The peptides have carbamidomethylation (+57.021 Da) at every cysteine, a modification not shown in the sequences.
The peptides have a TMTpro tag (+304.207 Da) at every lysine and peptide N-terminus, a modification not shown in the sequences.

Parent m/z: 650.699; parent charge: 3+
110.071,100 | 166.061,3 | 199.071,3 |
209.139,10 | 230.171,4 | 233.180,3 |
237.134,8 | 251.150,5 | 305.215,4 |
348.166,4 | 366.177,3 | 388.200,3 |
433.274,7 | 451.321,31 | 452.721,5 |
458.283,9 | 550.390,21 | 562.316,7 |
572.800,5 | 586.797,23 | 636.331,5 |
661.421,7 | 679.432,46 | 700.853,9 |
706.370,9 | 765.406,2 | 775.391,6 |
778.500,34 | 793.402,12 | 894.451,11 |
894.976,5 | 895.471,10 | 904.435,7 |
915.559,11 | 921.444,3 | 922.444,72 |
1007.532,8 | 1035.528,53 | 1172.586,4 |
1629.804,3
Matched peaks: 110.071 [immonium H] | 209.139 [internal HV-CO] | 237.134 [internal HV] | 251.150 [internal IH] | 305.215 [whole tag] | 348.166 [internal HVE-H2O] | 366.177 [internal HVE] | 433.274 [b1] | 451.321 [y1] | 458.283 [y5 2+] | 550.390 [y2] | 562.316 [b2] | 586.797 [b8 2+] | 636.331 [b9 2+] | 661.421 [y3-H2O] | 679.432 [y3] | 700.853 [b10 2+] | 706.370 [b4] | 765.406 [a5] | 775.391 [b5-H2O] | 778.500 [y4] | 793.402 [b5] | 894.451 [a6] | 904.435 [b6-H2O] | 915.559 [y5] | 922.444 [b6] | 1007.532 [a7] | 1035.528 [b7] | 1172.586 [b8]
Sequences that fit:
- QESGSEIHVEVK (prob. 0.99)
Modified residues: only the fixed ones; Molecular formula: C72[13C]14H142N18[15N]4O28; Calculated mass: 1949.0715 Da; Share of listed intensity explained: 92%; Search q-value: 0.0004; Protein's organism: Homo sapiens; Neutral mass: 1949.075 Da; Residues the ladder does not order: S3-G4

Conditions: The sample analysed here came from Homo sapiens. Sample conditions: material: cells. The protease here was trypsin. Fragmentation technique: HCD.